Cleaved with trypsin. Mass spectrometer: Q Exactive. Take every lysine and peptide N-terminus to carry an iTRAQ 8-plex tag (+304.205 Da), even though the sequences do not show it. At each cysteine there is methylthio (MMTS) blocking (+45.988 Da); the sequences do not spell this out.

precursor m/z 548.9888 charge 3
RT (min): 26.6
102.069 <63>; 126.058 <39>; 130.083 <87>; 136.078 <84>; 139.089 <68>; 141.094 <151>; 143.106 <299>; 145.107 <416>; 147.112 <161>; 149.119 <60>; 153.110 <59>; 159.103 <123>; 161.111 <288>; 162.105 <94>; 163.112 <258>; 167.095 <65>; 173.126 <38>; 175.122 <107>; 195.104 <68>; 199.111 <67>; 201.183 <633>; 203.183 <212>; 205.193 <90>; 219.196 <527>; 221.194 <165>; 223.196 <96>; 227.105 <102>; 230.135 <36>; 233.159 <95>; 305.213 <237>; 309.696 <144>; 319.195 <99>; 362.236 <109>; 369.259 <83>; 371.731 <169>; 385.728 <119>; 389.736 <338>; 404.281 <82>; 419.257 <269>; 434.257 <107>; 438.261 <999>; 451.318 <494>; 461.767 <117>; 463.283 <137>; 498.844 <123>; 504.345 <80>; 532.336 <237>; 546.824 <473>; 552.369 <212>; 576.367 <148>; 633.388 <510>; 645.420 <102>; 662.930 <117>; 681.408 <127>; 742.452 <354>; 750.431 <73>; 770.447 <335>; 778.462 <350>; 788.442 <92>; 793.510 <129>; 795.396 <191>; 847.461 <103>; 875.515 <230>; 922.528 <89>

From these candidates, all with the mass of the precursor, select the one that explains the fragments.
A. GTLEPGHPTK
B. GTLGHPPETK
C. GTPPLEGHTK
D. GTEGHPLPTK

The answer is B, GTLGHPPETK. The matched b and y ions number 5 for A, 14 for B, 4 for C and 4 for D.

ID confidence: 99%
Fragment matches: 305.213 [intact tag], 362.236 [b1], 385.728 [b5^2], 389.736 [y4^2], 434.257 [b6^2], 438.261 [y5^2], 451.318 [y1], 463.283 [b2], 552.369 [y2], 576.367 [b3], 633.388 [b4], 681.408 [y3], 742.452 [a5], 770.447 [b5], 778.462 [y4], 875.515 [y5]